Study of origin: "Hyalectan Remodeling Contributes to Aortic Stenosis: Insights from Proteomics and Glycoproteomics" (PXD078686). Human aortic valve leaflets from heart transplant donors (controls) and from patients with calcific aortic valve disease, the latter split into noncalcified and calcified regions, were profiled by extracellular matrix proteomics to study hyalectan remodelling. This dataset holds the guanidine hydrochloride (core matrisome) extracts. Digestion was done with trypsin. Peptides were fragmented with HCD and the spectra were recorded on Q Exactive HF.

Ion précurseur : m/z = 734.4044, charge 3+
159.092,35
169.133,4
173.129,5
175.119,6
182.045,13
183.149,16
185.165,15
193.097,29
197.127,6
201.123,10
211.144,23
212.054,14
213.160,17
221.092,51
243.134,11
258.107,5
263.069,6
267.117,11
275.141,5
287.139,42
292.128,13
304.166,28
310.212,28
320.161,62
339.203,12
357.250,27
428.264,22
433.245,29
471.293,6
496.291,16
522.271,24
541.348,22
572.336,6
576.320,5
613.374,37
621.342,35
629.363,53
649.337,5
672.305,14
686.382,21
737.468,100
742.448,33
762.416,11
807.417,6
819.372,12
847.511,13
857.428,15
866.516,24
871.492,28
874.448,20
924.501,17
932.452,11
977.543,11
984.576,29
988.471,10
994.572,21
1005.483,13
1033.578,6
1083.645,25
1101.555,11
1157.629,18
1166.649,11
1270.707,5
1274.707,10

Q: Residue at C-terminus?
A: It is lysine (K).

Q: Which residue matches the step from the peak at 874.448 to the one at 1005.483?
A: Difference 131.035, in line with methionine (M) (residue mass 131.040).

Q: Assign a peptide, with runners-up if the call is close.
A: VTFNGLNQMIVIELGTNPLK
Estimated confidence: confident

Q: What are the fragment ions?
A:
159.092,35 ?
169.133,4 ?
173.129,5 a2
175.119,6 ?
182.045,13 ?
183.149,16 ?
185.165,15 ?
193.097,29 ?
197.127,6 ?
201.123,10 b2
211.144,23 ?
212.054,14 ?
213.160,17 ?
221.092,51 ?
243.134,11 ?
258.107,5 ?
263.069,6 ?
267.117,11 ?
275.141,5 ?
287.139,42 ?
292.128,13 ?
304.166,28 ?
310.212,28 ?
320.161,62 ?
339.203,12 ?
357.250,27 y3
428.264,22 ?
433.245,29 ?
471.293,6 y4
496.291,16 ?
522.271,24 ?
541.348,22 ?
572.336,6 y5
576.320,5 ?
613.374,37 ?
621.342,35 ?
629.363,53 y6
649.337,5 ?
672.305,14 ?
686.382,21 ?
737.468,100 ?
742.448,33 y7
762.416,11 ?
807.417,6 ?
819.372,12 ?
847.511,13 ?
857.428,15 ?
866.516,24 ?
871.492,28 y8
874.448,20 b8
924.501,17 ?
932.452,11 ?
977.543,11 ?
984.576,29 y9
988.471,10 ?
994.572,21 ?
1005.483,13 b9
1033.578,6 ?
1083.645,25 y10
1101.555,11 ?
1157.629,18 ?
1166.649,11 ?
1270.707,5 ?
1274.707,10 ?

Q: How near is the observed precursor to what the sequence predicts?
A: Computed m/z 734.4048, giving -0.5 ppm error.

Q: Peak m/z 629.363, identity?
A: The peak at m/z 629.363 comes from y6, that is, the last 6 residues (GTNPLK), charge 1+.

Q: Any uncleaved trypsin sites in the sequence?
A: No, none.

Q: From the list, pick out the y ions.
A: y3, y4, y5, y6, y7, y8, y9 and y10.